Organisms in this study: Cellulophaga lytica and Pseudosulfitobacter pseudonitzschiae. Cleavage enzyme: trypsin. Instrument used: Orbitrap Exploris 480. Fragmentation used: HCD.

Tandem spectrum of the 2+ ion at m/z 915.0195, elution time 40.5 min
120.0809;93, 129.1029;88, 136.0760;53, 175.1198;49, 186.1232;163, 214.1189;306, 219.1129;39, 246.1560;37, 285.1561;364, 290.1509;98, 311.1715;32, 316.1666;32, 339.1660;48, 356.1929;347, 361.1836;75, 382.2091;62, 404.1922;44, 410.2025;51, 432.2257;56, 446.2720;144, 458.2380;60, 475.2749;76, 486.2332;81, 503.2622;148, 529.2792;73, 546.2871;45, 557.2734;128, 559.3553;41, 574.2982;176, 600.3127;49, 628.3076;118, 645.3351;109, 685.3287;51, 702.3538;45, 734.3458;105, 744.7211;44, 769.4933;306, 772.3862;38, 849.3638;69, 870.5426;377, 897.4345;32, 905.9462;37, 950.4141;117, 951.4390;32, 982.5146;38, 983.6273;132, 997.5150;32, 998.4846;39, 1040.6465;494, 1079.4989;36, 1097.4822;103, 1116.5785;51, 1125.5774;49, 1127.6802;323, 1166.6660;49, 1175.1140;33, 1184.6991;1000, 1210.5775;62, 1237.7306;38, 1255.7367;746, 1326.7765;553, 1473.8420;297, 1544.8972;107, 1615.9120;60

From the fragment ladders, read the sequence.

Given a precursor m/z of 915.0195 and a charge of 2+, the neutral mass equals 1828.024 Da.

From the C-terminus, the y series, with water plus one proton (19.018) as its origin:
y1 175.1198: +156.1020 = R
y2 246.1560: +71.0362 = A
y4 446.2720: +200.1160 = a gap (could be L/I + S, or T + V, in either order)
y5 559.3553: +113.0833 = L/I
y7 769.4933: +210.1380 = a gap (could be L/I + P, in either order)
y8 870.5426: +101.0493 = T
y9 983.6273: +113.0847 = L/I
y10 1040.6465: +57.0192 = G
y11 1127.6802: +87.0337 = S
y12 1184.6991: +57.0189 = G
y13 1255.7367: +71.0376 = A
y14 1326.7765: +71.0398 = A
y15 1473.8420: +147.0655 = F
y17 1615.9120: +142.0700 = a mass that would fit A + A
How far from the last y ion to MH+? 213.12 = a gap (could be G + R, or N + V, in either order)

b series, N-terminal residue first, counted from a proton (1.007):
b2 214.1189: +213.1116 = a gap (could be G + R, or N + V, in either order)
b3 285.1561: +71.0372 = A
b4 356.1929: +71.0368 = A
b5 503.2622: +147.0693 = F
b6 574.2982: +71.0360 = A
b7 645.3351: +71.0369 = A
b8 702.3538: +57.0187 = G

Reading, N- to C-terminus: [gap 213.1116]AAFAAGSGLT[gap 210.1380]L[gap 200.1160]AR (unresolved stretches are given as masses). Each L may be isoleucine.

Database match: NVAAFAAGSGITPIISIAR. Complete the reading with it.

NV weighs 213.111, for the gap of 213.1116.
PI weighs 210.137, for the gap of 210.1380.
SI weighs 200.116, for the gap of 200.1160.
Total: 1828.021 Da calculated, 1828.024 Da from the precursor.

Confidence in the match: confident, 99%
Assigned peaks:
| m/z | ion |
|---|---|
| 120.0809 | immonium F |
| 175.1198 | y1 |
| 186.1232 | a2 |
| 214.1189 | b2 |
| 219.1129 | internal AF |
| 246.1560 | y2 |
| 285.1561 | b3 |
| 290.1509 | internal AAF |
| 339.1660 | b4-NH3 |
| 356.1929 | b4 |
| 446.2720 | y4 |
| 486.2332 | b5-NH3 |
| 503.2622 | b5 |
| 557.2734 | b6-NH3 |
| 559.3553 | y5 |
| 574.2982 | b6 |
| 628.3076 | b7-NH3 |
| 645.3351 | b7 |
| 685.3287 | b8-NH3 |
| 702.3538 | b8 |
| 769.4933 | y7 |
| 870.5426 | y8 |
| 983.6273 | y9 |
| 1040.6465 | y10 |
| 1127.6802 | y11 |
| 1184.6991 | y12 |
| 1237.7306 | y13-H2O |
| 1255.7367 | y13 |
| 1326.7765 | y14 |
| 1473.8420 | y15 |
| 1615.9120 | y17 |